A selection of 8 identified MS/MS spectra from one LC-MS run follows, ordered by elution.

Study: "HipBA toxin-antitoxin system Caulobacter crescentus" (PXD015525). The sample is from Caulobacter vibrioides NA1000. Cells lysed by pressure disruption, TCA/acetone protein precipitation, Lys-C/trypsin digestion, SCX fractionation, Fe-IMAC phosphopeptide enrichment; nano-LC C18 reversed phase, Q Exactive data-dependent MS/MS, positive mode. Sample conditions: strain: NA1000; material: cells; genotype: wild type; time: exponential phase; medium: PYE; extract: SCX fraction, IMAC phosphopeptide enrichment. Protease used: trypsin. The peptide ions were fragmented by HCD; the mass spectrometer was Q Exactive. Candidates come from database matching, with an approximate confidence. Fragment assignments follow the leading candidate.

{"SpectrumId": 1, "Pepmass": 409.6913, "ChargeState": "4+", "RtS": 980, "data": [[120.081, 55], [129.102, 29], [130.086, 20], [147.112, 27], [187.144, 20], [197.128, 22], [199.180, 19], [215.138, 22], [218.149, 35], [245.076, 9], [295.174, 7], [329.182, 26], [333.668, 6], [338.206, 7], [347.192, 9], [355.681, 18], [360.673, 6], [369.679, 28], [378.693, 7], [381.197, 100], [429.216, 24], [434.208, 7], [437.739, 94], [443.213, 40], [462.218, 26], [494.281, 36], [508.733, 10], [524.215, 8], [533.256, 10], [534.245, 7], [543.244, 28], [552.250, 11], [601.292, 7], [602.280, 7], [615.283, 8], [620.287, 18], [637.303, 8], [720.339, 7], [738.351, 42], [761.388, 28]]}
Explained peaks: 147.112 y1; 218.149 y2; 347.192 y3; 462.218 y4; 533.256 y5; 620.287 y6; 215.138 b2; 601.292 b5; 738.351 b6; 369.679 b6^2+; 443.213 b7^2+; 508.733 b8^2+; 552.250 b9^2+; 129.102 y1-H2O; 130.086 y1-NH3; 329.182 y3-H2O; 602.280 y6-H2O; 197.128 b2-H2O; 720.339 b6-H2O; 360.673 b6-H2O^2+; 434.208 b7-H2O^2+; 543.244 b9-H2O^2+; 187.144 a2; 245.076 internal-DE; 120.081 Imm-F
Best candidate: TLDRDHFMSADEAK
Probability correct: 99%
Also possible: none
Matched intensity: 58%
Backbone bonds with an ion: 10 of 13
Protein match: ATP-dependent Clp protease proteolytic subunit (clpP, B8GX16)
Organism: Caulobacter vibrioides
Observed mass: 1634.736 Da

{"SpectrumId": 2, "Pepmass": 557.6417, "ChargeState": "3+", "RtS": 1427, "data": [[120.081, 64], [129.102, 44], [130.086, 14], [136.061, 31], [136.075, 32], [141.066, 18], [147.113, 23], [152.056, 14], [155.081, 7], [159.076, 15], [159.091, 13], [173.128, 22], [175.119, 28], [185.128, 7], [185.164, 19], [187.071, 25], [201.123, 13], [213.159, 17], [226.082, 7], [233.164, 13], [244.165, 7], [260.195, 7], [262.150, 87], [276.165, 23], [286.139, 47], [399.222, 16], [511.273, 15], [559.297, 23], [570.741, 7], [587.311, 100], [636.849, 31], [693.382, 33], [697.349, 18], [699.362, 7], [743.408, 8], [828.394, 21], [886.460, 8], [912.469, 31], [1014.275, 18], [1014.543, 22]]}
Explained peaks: 175.119 y1; 262.150 y2; 587.311 y10^2+; 636.849 y11^2+; 693.382 y12^2+; 187.071 b2; 286.139 b3; 399.222 b4; 159.076 a2; 185.164 internal-VL-CO; 213.159 internal-VL
Best candidate: ADVLVPTITDRIDSR
Probability correct: 90%
Also possible: none
Matched intensity: 44%
Backbone bonds with an ion: 6 of 14
Protein match: Gluconate 2-dehydrogenase/glyoxylate reductase/hydroxypyruvate reductase (CCNA_03838, A0A0H3CE75)
Organism: Caulobacter vibrioides
Observed mass: 1669.903 Da

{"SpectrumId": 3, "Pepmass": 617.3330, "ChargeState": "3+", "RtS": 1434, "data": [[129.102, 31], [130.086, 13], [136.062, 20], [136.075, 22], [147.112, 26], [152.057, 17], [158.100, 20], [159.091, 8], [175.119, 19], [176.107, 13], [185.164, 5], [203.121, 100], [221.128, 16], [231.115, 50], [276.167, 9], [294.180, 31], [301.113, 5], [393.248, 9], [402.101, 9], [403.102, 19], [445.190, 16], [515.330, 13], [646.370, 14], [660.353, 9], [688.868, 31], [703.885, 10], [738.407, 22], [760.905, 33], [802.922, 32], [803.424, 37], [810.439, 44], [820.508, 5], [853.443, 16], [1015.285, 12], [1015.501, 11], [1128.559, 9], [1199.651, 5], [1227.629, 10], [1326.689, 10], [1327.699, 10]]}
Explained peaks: 147.112 y1; 294.180 y2; 393.248 y3; 820.508 y7; 646.370 y12^2+; 703.885 y13^2+; 760.905 y14^2+; 810.439 y15^2+; 231.115 b2; 129.102 y1-H2O; 130.086 y1-NH3; 203.121 a2; 301.113 internal-NDA
Best candidate: MVVNDAALTDRTAVVFK
Probability correct: 99%
Also possible: none
Matched intensity: 47%
Backbone bonds with an ion: 8 of 16
Protein match: N-acyl-L-amino acid amidohydrolase (CCNA_02900, A0A0H3CBR1)
Organism: Caulobacter vibrioides
Observed mass: 1848.977 Da

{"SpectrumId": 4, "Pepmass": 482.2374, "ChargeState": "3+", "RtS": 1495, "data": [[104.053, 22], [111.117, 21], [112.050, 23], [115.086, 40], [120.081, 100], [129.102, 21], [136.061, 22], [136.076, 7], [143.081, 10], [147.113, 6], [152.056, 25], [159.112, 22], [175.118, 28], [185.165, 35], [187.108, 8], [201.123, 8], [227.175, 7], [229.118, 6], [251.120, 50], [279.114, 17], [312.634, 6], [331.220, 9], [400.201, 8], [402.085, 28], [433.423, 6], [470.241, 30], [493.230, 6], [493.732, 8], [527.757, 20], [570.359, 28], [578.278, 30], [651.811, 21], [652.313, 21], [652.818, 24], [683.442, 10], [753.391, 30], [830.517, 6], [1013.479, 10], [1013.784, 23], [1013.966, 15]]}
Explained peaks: 175.118 y1; 331.220 y2; 470.241 y7^2+; 527.757 y8^2+; 578.278 y9^2+; 651.811 y10^2+; 143.081 b2; 115.086 a2; 120.081 Imm-F; 652.313 y10^2+ isotope; 652.818 y10^2+ 2nd isotope
Best candidate: AAFTDAFNFERR
Probability correct: 99%
Also possible: none
Matched intensity: 41%
Backbone bonds with an ion: 6 of 11
Protein match: Uncharacterized protein CC_0911 (CC_0911, P33976)
Organism: Caulobacter vibrioides
Observed mass: 1443.690 Da

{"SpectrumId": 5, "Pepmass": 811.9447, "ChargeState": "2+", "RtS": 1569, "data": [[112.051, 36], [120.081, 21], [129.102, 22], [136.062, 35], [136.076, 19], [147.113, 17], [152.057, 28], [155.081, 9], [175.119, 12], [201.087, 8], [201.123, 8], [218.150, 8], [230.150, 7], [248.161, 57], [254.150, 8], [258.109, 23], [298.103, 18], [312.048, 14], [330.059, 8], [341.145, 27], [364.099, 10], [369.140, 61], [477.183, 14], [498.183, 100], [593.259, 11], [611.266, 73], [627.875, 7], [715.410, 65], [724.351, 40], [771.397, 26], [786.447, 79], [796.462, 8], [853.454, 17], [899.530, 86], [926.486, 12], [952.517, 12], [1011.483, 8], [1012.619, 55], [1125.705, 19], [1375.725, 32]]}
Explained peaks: 147.113 y1; 248.161 y2; 715.410 y6; 786.447 y7; 899.530 y8; 1012.619 y9; 1125.705 y10; 627.875 y11^2+; 298.103 b3; 369.140 b4; 498.183 b5; 611.266 b6; 724.351 b7; 1375.725 b13; 129.102 y1-H2O; 230.150 y2-H2O; 593.259 b6-H2O; 341.145 a4; 201.087 internal-AE; 258.109 internal-EGA
Best candidate: [Gln->pyro-Glu]-QEGAELLLAPRVDTK
Probability correct: 99%
Also possible: none
Matched intensity: 72%
Backbone bonds with an ion: 9 of 14
Protein match: Large ribosomal subunit protein uL6 (rplF, B8H4E9)
Organism: Caulobacter vibrioides
Observed mass: 1621.875 Da

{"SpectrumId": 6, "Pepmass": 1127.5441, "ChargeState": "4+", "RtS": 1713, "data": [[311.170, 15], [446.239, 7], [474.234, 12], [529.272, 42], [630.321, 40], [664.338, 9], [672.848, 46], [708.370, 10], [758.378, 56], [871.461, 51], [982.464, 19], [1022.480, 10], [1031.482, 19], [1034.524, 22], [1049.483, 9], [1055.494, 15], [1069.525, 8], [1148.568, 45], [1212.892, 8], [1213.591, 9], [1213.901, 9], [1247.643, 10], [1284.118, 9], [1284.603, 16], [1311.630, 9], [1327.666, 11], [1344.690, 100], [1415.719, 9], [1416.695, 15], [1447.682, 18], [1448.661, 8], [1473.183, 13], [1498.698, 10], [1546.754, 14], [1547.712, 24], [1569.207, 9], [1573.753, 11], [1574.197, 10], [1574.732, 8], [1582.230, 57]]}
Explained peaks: 529.272 y4; 630.321 y5; 758.378 y6; 871.461 y7; 1034.524 y8; 1148.568 y9; 1247.643 y10; 1344.690 y11; 672.848 y11^2+; 1415.719 y12; 708.370 y12^2+; 1447.682 b15; 1546.754 b16; 1284.118 b24^2+; 1473.183 b27^2+; 982.464 b27^3+; 1031.482 b28^3+; 1582.230 b29^2+; 1212.892 b33^3+; 1327.666 y11-NH3; 664.338 y11-NH3^2+; 1069.525 y18-NH3^2+; 311.170 internal-PVN; 474.234 internal-PVNY
Best candidate: APTSADSALFLSNGDVRRYDDTVDTYNFAPVNYIQTPQER
Probability correct: 90%
Also possible: none
Matched intensity: 78%
Backbone bonds with an ion: 13 of 39
Protein match: TonB-dependent receptor (CCNA_02910, A0A0H3CBS1)
Organism: Caulobacter vibrioides
Observed mass: 4506.147 Da

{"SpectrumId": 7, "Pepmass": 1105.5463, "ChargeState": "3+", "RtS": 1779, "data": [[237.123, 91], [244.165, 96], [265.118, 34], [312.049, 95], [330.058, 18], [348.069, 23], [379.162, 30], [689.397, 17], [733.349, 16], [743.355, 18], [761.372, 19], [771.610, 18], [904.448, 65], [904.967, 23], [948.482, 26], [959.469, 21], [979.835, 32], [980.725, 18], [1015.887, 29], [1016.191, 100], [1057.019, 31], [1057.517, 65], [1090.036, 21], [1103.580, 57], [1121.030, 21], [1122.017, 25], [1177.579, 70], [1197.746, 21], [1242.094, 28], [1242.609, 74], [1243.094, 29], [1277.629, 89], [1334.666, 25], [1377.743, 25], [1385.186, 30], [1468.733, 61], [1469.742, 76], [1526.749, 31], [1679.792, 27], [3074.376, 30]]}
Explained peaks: 244.165 y2; 904.448 y16^2+; 1057.019 y19^2+; 1121.030 y20^2+; 1177.579 y21^2+; 1242.094 y22^2+; 1277.629 y23^2+; 1468.733 y27^2+; 265.118 b2; 379.162 b3; 761.372 b7; 1057.517 b10-NH3; 237.123 a2
Best candidate: TYNPATLAELQAM[Oxidation]SPGYDWNRYIAASGLPK
Probability correct: 90%
Also possible: none
Matched intensity: 43%
Backbone bonds with an ion: 9 of 29
Protein match: Zinc metalloprotease (CCNA_03619, A0A0H3CCN8)
Organism: Caulobacter vibrioides
Observed mass: 3313.617 Da

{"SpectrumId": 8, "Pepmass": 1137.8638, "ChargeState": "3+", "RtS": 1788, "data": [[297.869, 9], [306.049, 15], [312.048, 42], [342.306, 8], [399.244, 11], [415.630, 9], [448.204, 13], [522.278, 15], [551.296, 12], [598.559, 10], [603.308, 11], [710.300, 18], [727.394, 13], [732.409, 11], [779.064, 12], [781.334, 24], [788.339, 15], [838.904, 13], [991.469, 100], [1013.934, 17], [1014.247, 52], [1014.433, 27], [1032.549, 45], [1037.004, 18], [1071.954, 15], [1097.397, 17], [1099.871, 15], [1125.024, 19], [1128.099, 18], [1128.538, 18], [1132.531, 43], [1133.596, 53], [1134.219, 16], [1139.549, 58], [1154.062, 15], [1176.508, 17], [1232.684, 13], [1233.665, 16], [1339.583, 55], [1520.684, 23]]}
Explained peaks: 448.204 y4; 710.300 y6; 781.334 y7; 991.469 y9; 1128.538 y10; 1520.684 y13; 838.904 y15^2+; 1037.004 y19^2+; 1154.062 y21^2+; 1176.508 b10; 1339.583 b11
Best candidate: EVDGAYWHFAYPLADGVTYQHPIAFDEDGK
Probability correct: 90%
Also possible: none
Matched intensity: 34%
Backbone bonds with an ion: 10 of 29
Protein match: Valine--tRNA ligase (valS, Q9A8N3)
Organism: Caulobacter vibrioides
Observed mass: 3410.570 Da